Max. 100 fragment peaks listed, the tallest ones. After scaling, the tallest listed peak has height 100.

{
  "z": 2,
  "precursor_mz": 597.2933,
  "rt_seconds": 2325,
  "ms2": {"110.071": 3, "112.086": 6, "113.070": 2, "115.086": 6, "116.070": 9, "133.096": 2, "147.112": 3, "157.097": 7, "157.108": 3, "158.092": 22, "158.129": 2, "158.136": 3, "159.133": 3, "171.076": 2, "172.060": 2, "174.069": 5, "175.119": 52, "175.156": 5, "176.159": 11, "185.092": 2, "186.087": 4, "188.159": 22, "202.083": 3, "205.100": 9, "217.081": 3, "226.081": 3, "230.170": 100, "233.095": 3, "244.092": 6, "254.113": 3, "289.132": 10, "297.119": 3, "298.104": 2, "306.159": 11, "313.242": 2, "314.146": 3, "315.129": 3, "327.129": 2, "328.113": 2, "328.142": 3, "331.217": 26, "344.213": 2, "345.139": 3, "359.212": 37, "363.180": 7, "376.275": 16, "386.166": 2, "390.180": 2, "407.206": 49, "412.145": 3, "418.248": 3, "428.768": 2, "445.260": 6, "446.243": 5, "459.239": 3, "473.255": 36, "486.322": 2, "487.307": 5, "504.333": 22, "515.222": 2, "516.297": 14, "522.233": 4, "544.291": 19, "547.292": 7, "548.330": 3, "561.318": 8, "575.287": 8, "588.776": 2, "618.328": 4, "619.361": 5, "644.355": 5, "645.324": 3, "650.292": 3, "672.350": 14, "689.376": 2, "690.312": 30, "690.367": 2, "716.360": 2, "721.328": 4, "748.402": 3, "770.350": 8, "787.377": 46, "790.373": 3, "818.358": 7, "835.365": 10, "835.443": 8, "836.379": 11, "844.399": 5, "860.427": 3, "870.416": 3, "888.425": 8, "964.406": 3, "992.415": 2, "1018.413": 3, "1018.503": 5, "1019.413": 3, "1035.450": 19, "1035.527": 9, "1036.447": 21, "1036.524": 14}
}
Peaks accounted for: 112.09 (imm R-NH3); 157.11 (y1-H2O); 158.09 (y1-NH3); 175.12 (y1); 186.09 (int. NA); 205.10 (int. TM-CO); 217.08 (int. DT); 230.17 (cleaved tag); 233.10 (int. TM); 244.09 (int. QD); 289.13 (y2-NH3); 306.16 (y2); 314.15 (int. NAQ); 315.13 (int. AQD); 327.13 (int. QDT-H2O); 331.22 (a1); 345.14 (int. QDT); 359.21 (b1); 390.18 (y3-NH3); 407.21 (y3); 445.26 (a2); 473.26 (b2); 516.30 (a3); 522.23 (y4); 544.29 (b3); 588.78 (precursor-NH3²⁺); 644.36 (a4); 650.29 (y5); 672.35 (b4); 721.33 (y6); 770.35 (b5-NH3); 787.38 (b5); 835.37 (y7); 860.43 (a6); 870.42 (b6-H2O); 888.43 (b6)
Candidate: (tmt)-ENAQDTMR
How sure: high, 99%
PTMs: a TMT 6/10/11-plex tag on the N-terminus; Molecular formula: C44[13C]4H81N14[15N]O18S; Precursor error: +0.9 ppm; Bond coverage: 7 of 7; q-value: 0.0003; Taxon: Homo sapiens; Neutral mass: 1192.572 Da; Residues the ladder does not order: none

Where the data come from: Sample organism: Homo sapiens. Conditions of this sample: strain: KKU-100; material: biliary tract cancer cells; extract: whole proteome. Digestion protease: trypsin. Data were collected on Q Exactive.